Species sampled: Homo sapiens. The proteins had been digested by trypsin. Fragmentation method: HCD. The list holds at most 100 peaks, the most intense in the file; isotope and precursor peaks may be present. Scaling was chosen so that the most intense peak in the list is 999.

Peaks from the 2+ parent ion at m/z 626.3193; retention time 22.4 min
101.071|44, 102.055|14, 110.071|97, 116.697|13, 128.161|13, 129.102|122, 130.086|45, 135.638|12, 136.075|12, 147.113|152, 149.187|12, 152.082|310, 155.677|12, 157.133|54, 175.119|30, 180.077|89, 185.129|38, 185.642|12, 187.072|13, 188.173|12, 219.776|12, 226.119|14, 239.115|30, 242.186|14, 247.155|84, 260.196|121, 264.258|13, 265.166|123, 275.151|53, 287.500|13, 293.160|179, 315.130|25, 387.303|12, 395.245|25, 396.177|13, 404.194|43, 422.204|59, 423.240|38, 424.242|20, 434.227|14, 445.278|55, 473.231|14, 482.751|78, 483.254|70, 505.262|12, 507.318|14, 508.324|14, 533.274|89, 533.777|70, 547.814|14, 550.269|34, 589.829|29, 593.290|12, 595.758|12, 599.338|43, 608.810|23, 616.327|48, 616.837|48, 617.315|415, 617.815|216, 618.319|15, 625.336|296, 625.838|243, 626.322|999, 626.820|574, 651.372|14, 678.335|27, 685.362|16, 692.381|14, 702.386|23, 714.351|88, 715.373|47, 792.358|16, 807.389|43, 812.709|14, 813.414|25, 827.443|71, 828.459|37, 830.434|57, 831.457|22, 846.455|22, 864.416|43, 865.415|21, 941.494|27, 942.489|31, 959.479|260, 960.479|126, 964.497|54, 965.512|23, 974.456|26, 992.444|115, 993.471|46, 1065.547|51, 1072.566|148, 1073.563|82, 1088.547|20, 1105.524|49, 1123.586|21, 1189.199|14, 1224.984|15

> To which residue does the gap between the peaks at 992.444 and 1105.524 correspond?
The residue mass of leucine or isoleucine (L/I) is 113.084, which matches the gap of 113.080.

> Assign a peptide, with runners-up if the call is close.
[Acetyl]-HLEQQEGQLK
ID confidence: 0.99

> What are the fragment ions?
147.113 (y1 +K); 260.196 (y2 +L); 445.278 (y4 +GQ); 702.386 (y6 +QE); 830.434 (y7 +Q); 959.479 (y8 +E); 1072.566 (y9 +L); 180.077 (b1 +[Acetyl]-H); 293.160 (b2 +L); 422.204 (b3 +E); 550.269 (b4 +Q); 992.444 (b8); 1105.524 (b9 +L); 129.102 (y1-H2O); 130.086 (y1-NH3); 242.186 (y2-H2O); 685.362 (y6-NH3); 813.414 (y7-NH3); 275.151 (b2-H2O); 404.194 (b3-H2O); 152.082 (a1); 265.166 (a2); 617.315 (parent-H2O++); 626.322 (parent++); 187.072 (EG internal); 315.130 (QEG internal); 101.071 (immonium Q); 102.055 (immonium E); 110.071 (immonium H); 617.815 (parent-H2O++ isotope); 618.319 (parent-H2O++ 2nd isotope); 626.820 (parent++ isotope); 960.479 (y8 isotope); 1073.563 (y9 isotope)

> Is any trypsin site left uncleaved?
It has none.

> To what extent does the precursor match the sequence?
m/z calculated: 626.3200. Resulting error: -1.2 ppm.

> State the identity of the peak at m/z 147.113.
The signal at m/z 147.113 corresponds to y1, namely the last residue (K), charge 1+.